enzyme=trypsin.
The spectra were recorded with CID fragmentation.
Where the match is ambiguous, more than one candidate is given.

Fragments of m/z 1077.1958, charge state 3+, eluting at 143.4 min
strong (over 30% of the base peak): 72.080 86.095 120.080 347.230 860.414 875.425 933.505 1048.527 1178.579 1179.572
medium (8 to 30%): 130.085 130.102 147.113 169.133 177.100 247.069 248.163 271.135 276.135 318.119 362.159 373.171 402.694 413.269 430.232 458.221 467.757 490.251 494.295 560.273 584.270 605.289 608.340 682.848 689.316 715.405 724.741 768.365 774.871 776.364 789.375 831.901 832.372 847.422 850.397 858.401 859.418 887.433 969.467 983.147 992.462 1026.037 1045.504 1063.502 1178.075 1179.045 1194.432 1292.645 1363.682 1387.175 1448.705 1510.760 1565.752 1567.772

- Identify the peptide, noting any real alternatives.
  #1 AVTDAFGNVPSEFLDVGFALMDPVENFVTK: 99%

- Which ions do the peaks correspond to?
  immonium V at 72.080, immonium L/I at 86.095, immonium F at 120.080, y(1)-17 at 130.085, y(1) at 147.113, y(2) at 248.163, int. AFG at 276.135, y(3) at 347.230, a(5) at 430.232, b(5) at 458.221, y(4) at 494.295, b(6) at 605.289, y(5) at 608.340, int. PSEFLD at 689.316, b(8) at 776.364, b(9)-17 at 858.401, b(9) at 875.425, y(8) at 933.505, y(9) at 1048.527, y(21)^2 at 1178.075, y(21)^2 isotope at 1178.579, y(10) at 1179.572, y(11) at 1292.645, y(12) at 1363.682, b(14) at 1448.705, y(13) at 1510.760, y(14) at 1567.772

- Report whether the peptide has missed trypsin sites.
  No.

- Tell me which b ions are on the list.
  b5, b6, b8, b9 and b14.

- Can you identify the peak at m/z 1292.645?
  m/z 1292.645, ion y(11), the last 11 residues (LMDPVENFVTK), charge 1+.